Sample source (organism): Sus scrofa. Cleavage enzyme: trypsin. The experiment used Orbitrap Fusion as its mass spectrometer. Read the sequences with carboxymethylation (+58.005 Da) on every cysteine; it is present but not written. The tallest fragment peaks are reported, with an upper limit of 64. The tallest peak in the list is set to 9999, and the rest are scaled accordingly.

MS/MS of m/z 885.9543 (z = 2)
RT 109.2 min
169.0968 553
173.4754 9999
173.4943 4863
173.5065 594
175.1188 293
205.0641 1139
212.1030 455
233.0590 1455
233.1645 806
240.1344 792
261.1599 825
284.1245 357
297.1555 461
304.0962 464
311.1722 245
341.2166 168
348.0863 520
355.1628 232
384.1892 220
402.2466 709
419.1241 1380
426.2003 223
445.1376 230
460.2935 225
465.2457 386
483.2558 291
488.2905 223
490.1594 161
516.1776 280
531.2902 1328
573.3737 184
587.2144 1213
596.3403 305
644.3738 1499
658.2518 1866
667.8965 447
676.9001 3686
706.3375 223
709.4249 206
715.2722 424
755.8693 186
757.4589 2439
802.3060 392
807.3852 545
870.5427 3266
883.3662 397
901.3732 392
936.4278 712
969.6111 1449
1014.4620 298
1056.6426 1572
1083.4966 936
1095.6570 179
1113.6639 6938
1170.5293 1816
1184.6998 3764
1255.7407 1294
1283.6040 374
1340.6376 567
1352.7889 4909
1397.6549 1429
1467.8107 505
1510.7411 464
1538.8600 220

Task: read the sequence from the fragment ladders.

Taking the precursor at m/z 885.9543 with its charge of 2+, we get a neutral mass of 1769.894 Da.

y-ion series, C-terminus onward, starting at 19.018 (water plus a proton):
y1 175.1188: +156.1010 = R
y3 402.2466: +227.1278 = a gap, perhaps A + R, or L/I + N, or Q + V
y4 531.2902: +129.0436 = E
y5 644.3738: +113.0836 = L/I
y6 757.4589: +113.0851 = L/I
y7 870.5427: +113.0838 = L/I
y8 969.6111: +99.0684 = V
y9 1056.6426: +87.0315 = S
y10 1113.6639: +57.0213 = G
y11 1184.6998: +71.0359 = A
y12 1255.7407: +71.0409 = A
y13 1352.7889: +97.0482 = P
y14 1467.8107: +115.0218 = D
y15 1538.8600: +71.0493 = A
Last y -> MH+ (whole peptide): 232.04 = a gap, perhaps A + C(+58.01)

In the b series, reading runs from the N-terminus and begins at a proton (1.007):
b2 233.0590: +232.0517 = a gap, perhaps A + C(+58.01)
b3 304.0962: +71.0372 = A
b4 419.1241: +115.0279 = D
b5 516.1776: +97.0535 = P
b6 587.2144: +71.0368 = A
b7 658.2518: +71.0374 = A
b8 715.2722: +57.0204 = G
b9 802.3060: +87.0338 = S
b10 901.3732: +99.0672 = V
b11 1014.4620: +113.0888 = L/I

These singly charged ions give only part of the sequence: [gap 232.0517]ADPAAGSVLLLE[gap 227.1278]R. Mass does not tell L from I, so L stands for either.

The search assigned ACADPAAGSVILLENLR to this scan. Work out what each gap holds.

The gap of 232.0517 is AC(cm), calculated 232.052.
The gap of 227.1278 is NL, calculated 227.127.
Whole peptide: calculated 1769.898 Da, measured 1769.894.

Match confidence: near certain
Explained peaks:
  169.0968 int. PA
  175.1188 y1
  205.0641 a2
  233.0590 b2
  240.1344 int. PAA
  284.1245 int. ADP
  297.1555 int. PAAG
  304.0962 b3
  348.0863 int. CAD
  355.1628 int. ADPA
  384.1892 int. PAAGS
  402.2466 y3
  419.1241 b4
  445.1376 int. CADP
  483.2558 int. PAAGSV
  516.1776 b5
  531.2902 y4
  587.2144 b6
  644.3738 y5
  658.2518 b7
  667.8965 y13-H2O(2+)
  676.9001 y13(2+)
  715.2722 b8
  757.4589 y6
  802.3060 b9
  870.5427 y7
  883.3662 b10-H2O
  901.3732 b10
  969.6111 y8
  1014.4620 b11
  1056.6426 y9
  1095.6570 y10-H2O
  1113.6639 y10
  1184.6998 y11
  1255.7407 y12
  1352.7889 y13
  1467.8107 y14
  1538.8600 y15